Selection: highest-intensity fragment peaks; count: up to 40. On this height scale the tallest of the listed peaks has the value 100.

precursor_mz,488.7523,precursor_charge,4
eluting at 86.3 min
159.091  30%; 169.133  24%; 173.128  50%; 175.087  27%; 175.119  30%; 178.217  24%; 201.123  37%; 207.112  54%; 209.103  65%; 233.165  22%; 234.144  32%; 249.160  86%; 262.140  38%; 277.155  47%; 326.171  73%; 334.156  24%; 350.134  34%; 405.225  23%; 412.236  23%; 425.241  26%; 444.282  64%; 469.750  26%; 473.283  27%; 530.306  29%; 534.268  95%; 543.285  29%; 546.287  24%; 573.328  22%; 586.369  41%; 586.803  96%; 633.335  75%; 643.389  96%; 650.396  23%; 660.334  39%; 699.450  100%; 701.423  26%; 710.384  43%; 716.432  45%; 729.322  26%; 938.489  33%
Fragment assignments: [(234.144, "y2 +SK"), (444.282, "y4 +PL"), (573.328, "y5 +E"), (710.384, "y6 +H"), (412.236, "y7++ +L"), (938.489, "y8 +D"), (469.750, "y8++"), (543.285, "y9++ +F"), (586.803, "y10++ +S"), (660.334, "y11++ +F"), (209.103, "b2 +AH"), (405.225, "b4 +PV"), (534.268, "b5 +E"), (633.335, "b6 +V"), (326.171, "int PVE"), (350.134, "int SFD"), (425.241, "int PVEV")]
First choice: AHPVEVFSFDLHEPLSK 0.99
Molecular formula: C91H134N22O26
Calculated mass: 1950.9840 Da
Error: -2.0 ppm
Explained intensity: 46%
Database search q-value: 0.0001
Neutral mass: 1950.980 Da
Termini: one end was not made by the enzyme
Residues whose order the peaks leave open: A1-H2, P3-V4, P14-L15, S16-K17

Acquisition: Organism: Homo sapiens. Experimental condition: material: retinal pigment epithelium, organelle-enriched fraction; clinical group: early AMD (Minnesota Grading System stage 2). The proteins underwent trypsin digestion. Data were collected on Orbitrap Fusion Lumos.